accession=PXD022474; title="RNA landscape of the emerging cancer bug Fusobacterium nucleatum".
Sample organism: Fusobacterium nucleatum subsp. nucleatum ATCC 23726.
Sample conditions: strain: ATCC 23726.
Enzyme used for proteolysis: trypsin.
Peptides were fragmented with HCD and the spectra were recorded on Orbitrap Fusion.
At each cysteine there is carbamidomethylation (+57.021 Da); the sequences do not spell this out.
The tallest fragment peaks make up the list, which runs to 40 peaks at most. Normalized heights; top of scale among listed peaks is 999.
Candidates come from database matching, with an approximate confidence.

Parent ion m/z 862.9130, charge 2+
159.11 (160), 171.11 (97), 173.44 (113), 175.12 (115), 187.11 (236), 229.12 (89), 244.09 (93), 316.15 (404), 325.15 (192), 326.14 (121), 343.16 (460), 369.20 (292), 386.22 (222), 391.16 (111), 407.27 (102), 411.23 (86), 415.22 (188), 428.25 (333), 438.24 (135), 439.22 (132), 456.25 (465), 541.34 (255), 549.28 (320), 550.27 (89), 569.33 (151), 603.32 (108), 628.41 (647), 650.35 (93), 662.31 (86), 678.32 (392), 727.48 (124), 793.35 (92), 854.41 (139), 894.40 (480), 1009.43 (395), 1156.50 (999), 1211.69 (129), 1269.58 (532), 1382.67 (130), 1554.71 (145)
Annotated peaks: b1 at 171.11, y1 at 175.12, int. DI at 229.12, b3-H2O at 325.15, b3-NH3 at 326.14, b3 at 343.16, y3 at 386.22, a4 at 428.25, b4-H2O at 438.24, b4-NH3 at 439.22, b4 at 456.25, a5 at 541.34, y4 at 549.28, b5 at 569.33, y5 at 678.32, y6 at 793.35, precursor-NH3(2+) at 854.41, y7 at 894.40, y8 at 1009.43, y9 at 1156.50, y10 at 1269.58, y11 at 1382.67, y13 at 1554.71
Interpretation: [Acetyl]-KGDIIFDTDEYPNR (confidence 0.90)
Modifications: acetylation on the N-terminus | Formula: C76H113N19O27 | Share of listed intensity explained: 68% | Backbone bonds with an ion: 11 of 13 | Protein match: Acetyl-CoA C-acetyltransferase (atoB, D5RE94) | Protein positions: 209-222 | Species: Fusobacterium nucleatum | Precursor neutral mass: 1723.811 Da